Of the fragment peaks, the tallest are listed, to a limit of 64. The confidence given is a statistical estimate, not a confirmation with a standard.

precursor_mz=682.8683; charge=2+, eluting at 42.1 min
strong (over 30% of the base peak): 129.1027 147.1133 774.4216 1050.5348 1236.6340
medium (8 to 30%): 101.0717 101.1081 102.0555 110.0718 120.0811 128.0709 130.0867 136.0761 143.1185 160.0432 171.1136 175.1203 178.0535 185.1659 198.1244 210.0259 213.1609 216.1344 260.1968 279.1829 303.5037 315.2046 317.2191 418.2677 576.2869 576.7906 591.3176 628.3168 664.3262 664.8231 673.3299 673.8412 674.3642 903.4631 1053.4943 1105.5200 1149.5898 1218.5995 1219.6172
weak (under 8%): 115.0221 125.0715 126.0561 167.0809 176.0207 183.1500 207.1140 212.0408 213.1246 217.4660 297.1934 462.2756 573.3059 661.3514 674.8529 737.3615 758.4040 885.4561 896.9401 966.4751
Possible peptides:
#1 KSVFEPMQTGIK, very high
PTMs: none
Calculated monoisotopic mass: 1363.7170 Da
Mass error: +3.7 ppm
Intensity explained: 62%
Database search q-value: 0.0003
From protein: ATP synthase subunit alpha (atpA, A0ABT6TVB1)
Stretches of unproven order: P6-Q8
Interpreted peaks:
y1-18: 129.1027
y7: 774.4216
y9: 1050.5348
y11: 1236.6340
y1: 147.1133
precursor-17^2: 674.3642
y8: 903.4631
y10: 1149.5898
b5: 591.3176
y1-17: 130.0867
b2: 216.1344
imm F: 120.0811
a1: 101.1081
imm E: 102.0555
b3: 315.2046
internal-GI: 171.1136
y4: 418.2677
b10: 1105.5200
internal-GI-28: 143.1185
imm Q: 101.0717
y11-17: 1219.6172
b2-18: 198.1244
y3: 317.2191
y2: 260.1968
internal-PMQTGI: 628.3168
b4: 462.2756
b5-18: 573.3059
y8-18: 885.4561
b3-18: 297.1934

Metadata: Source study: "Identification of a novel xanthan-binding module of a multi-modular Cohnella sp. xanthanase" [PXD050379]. The sample is from Cohnella sp. Conditions of this sample: strain: 56 VKM B-36720; genome: JAZDQE000000000; material: culture supernatant (secretome); extract: in-gel tryptic digest. Proteolysis was carried out with trypsin. Run on Q Exactive HF, fragmented with HCD.